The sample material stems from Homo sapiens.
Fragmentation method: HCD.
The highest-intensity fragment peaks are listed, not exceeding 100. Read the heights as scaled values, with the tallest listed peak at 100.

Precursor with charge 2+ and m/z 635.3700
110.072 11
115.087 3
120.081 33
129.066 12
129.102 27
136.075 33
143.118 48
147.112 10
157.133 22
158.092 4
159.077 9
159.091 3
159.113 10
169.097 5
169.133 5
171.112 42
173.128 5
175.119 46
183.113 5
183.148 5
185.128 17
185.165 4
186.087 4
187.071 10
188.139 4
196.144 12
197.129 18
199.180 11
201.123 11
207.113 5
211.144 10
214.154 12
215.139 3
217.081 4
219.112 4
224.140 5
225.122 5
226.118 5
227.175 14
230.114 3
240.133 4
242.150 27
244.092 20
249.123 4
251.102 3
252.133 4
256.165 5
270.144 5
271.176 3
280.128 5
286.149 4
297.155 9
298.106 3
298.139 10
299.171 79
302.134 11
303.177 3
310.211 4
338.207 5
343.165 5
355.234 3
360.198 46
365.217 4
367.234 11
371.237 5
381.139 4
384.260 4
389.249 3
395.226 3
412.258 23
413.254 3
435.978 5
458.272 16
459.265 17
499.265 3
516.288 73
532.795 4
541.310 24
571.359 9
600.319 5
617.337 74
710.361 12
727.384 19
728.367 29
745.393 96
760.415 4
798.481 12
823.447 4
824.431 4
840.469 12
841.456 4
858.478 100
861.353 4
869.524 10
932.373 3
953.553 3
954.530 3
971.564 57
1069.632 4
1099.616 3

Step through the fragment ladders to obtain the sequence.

A neutral mass of 1268.725 Da follows from the precursor at m/z 635.3700 with charge 2+.

Reading from the C-terminal end, the y series starts at water plus a proton (19.018):
y1 175.119: +156.101 = R
y2 303.177: +128.058 = Q
y3 360.198: +57.021 = G
y4 459.265: +99.067 = V
y5 516.288: +57.023 = G
y6 617.337: +101.049 = T
y7 745.393: +128.056 = Q
y8 858.478: +113.085 = L/I
y9 971.564: +113.086 = L/I
y10 1099.616: +128.052 = Q
MH+ - last y ion: 170.12 = a gap (could be A + V, or G + L/I, in either order)

b fragments, read from the N-terminus, starting with one proton (1.007):
b2 171.112: +170.105 = a gap (could be A + V, or G + L/I, in either order)
b3 299.171: +128.059 = Q
b4 412.258: +113.087 = L/I

That gives (170.105 Da)QLLQTGVGQR; these steps do not settle the rest. Any L could be I.

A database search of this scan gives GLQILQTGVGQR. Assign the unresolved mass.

170.105: GL, 170.106 by calculation
Total: 1268.720 Da calculated, 1268.725 Da from the precursor.

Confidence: highly likely
Assigned peaks:
* 143.118 = a2
* 158.092 = y1-NH3
* 159.077 = internal TG
* 171.112 = b2
* 175.119 = y1
* 186.087 = internal GQ
* 199.180 = internal IL-CO
* 214.154 = internal LQ-CO
* 227.175 = internal IL
* 230.114 = internal QT
* 242.150 = internal LQ
* 271.176 = a3
* 286.149 = y2-NH3
* 299.171 = b3
* 303.177 = y2
* 355.234 = internal LQI
* 360.198 = y3
* 384.260 = a4
* 395.226 = b4-NH3
* 412.258 = b4
* 459.265 = y4
* 499.265 = y5-NH3
* 516.288 = y5
* 541.310 = y10-H2O²⁺
* 617.337 = y6
* 727.384 = y7-H2O
* 728.367 = y7-NH3
* 745.393 = y7
* 840.469 = y8-H2O
* 841.456 = y8-NH3
* 858.478 = y8
* 953.553 = y9-H2O
* 954.530 = y9-NH3
* 971.564 = y9
* 1099.616 = y10